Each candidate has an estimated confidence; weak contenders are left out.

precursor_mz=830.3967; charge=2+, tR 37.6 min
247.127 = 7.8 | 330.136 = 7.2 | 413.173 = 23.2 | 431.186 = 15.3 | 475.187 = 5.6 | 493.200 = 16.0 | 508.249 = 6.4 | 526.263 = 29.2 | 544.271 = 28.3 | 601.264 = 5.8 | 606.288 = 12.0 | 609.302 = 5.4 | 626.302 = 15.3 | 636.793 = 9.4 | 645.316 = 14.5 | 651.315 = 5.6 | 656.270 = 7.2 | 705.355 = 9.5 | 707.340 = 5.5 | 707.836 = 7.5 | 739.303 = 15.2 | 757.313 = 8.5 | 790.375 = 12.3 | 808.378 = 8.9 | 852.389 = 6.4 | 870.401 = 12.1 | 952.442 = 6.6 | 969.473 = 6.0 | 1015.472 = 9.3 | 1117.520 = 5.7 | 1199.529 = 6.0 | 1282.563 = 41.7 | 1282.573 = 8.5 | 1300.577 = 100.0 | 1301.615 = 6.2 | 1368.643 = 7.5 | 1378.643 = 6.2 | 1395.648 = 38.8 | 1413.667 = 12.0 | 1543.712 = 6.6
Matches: {"SGGGATITYGGYNTLVE": "99%"}
Modified residues: none
Species: Caulobacter vibrioides
Measured neutral mass: 1658.779 Da
Specificity: one end was not made by the enzyme
Order not shown by the fragments: S1-A5, G10-N13, V16-E17
Peak identities:
- y2, 247.127
- b5, 330.136
- b6-H2O, 413.173
- b6, 431.186
- b7-H2O, 526.263
- b7, 544.271
- b8, 645.316
- b9-H2O, 790.375
- b9, 808.378
- y9, 1015.472
- b13, 1199.529
- b14-H2O, 1282.573
- b14, 1300.577
- b15-H2O, 1395.648
- b15, 1413.667

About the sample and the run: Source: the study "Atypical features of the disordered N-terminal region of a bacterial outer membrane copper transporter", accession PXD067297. This sample is of Caulobacter vibrioides NA1000 origin. The sample: strain: NA1000; medium: PYE. Cleaved with trypsin. Measurements were performed with timsTOF Pro as the instrument.